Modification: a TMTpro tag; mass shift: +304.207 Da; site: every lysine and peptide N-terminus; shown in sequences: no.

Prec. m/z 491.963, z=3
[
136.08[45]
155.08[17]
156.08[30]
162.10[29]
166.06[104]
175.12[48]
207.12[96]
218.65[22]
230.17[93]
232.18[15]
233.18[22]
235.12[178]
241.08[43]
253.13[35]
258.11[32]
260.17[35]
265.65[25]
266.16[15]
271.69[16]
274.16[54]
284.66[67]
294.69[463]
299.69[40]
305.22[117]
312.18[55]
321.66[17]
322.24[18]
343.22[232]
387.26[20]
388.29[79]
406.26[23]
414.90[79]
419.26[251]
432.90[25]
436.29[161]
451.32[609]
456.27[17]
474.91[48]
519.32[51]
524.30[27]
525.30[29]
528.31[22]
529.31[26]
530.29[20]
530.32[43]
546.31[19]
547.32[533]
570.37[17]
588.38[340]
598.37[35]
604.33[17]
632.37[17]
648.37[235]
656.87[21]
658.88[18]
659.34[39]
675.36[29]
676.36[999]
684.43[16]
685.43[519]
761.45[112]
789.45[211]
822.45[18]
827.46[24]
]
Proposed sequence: NQEIPHK [99%]
Molecular formula: C53[13C]14H110N14[15N]4O18; Monoisotopic mass: 1472.8597 Da; Share of listed intensity explained: 76%; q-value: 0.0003; Protein match: Serine/threonine-protein phosphatase 6 catalytic subunit (Ppp6c, Q9CQR6); Position in protein: 182-188; Protein's organism: Mus musculus; Neutral mass: 1472.867 Da; Residues whose order the peaks leave open: none
Marked peaks:
[
136.08[45] (?)
155.08[17] (?)
156.08[30] (?)
162.10[29] (?)
166.06[104] (?)
175.12[48] (?)
207.12[96] (PH-28 internal)
218.65[22] (?)
230.17[93] (?)
232.18[15] (?)
233.18[22] (?)
235.12[178] (PH internal)
241.08[43] (?)
253.13[35] (?)
258.11[32] (QE internal)
260.17[35] (?)
265.65[25] (?)
266.16[15] (?)
271.69[16] (?)
274.16[54] (?)
284.66[67] (?)
294.69[463] (y2^2+)
299.69[40] (?)
305.22[117] (whole tag)
312.18[55] (?)
321.66[17] (?)
322.24[18] (?)
343.22[232] (y3^2+)
387.26[20] (?)
388.29[79] (?)
406.26[23] (?)
414.90[79] (?)
419.26[251] (b1)
432.90[25] (?)
436.29[161] (?)
451.32[609] (y1)
456.27[17] (?)
474.91[48] (?)
519.32[51] (a2)
524.30[27] (?)
525.30[29] (?)
528.31[22] (?)
529.31[26] (b2-18)
530.29[20] (b2-17)
530.32[43] (?)
546.31[19] (?)
547.32[533] (b2)
570.37[17] (y2-18)
588.38[340] (y2)
598.37[35] (?)
604.33[17] (?)
632.37[17] (?)
648.37[235] (a3)
656.87[21] (?)
658.88[18] (?)
659.34[39] (b3-17)
675.36[29] (?)
676.36[999] (b3)
684.43[16] (?)
685.43[519] (y3)
761.45[112] (a4)
789.45[211] (b4)
822.45[18] (?)
827.46[24] (?)
]

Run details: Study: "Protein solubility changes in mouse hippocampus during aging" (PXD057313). The origin of the sample is Mus musculus. The digest was prepared with trypsin. Fragmentation: HCD; instrument: Orbitrap Exploris 480.